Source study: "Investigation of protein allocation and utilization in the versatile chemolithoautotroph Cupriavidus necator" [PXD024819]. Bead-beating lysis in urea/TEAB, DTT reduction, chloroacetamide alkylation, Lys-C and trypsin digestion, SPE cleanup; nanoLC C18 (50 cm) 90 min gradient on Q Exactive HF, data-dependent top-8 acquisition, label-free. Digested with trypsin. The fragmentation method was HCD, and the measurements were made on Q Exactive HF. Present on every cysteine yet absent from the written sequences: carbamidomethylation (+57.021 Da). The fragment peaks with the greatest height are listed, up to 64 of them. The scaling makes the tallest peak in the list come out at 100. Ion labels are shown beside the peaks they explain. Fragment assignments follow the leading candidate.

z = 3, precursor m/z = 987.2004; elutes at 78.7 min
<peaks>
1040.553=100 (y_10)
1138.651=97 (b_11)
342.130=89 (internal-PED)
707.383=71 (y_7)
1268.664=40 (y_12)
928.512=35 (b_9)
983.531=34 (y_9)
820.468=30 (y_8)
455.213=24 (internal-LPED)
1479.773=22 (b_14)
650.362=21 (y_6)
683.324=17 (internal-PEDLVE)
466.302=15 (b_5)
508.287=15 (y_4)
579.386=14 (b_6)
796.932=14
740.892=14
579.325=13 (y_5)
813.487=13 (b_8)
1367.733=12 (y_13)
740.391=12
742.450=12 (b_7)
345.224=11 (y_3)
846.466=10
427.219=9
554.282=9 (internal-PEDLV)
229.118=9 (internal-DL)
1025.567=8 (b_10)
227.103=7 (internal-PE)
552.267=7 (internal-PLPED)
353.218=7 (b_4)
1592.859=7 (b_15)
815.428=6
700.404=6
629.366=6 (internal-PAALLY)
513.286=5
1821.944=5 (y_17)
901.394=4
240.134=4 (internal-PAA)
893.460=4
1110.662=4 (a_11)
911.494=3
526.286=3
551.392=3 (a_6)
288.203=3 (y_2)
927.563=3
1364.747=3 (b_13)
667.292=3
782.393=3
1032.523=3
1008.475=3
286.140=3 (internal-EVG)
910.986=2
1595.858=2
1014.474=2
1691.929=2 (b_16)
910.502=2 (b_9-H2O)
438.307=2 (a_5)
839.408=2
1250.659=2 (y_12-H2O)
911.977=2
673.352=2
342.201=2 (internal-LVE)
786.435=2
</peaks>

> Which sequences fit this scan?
{"LPAALLYADPLPEDLVEVGYIGAAYGIR": "90%", "PLAALLYADPLPEDLVEVGYIGAAYGIR": "5%"}

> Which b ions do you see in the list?
b4, b5, b6, b7, b8, b9, b10, b11, b13, b14, b15 and b16.

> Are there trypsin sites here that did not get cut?
Zero.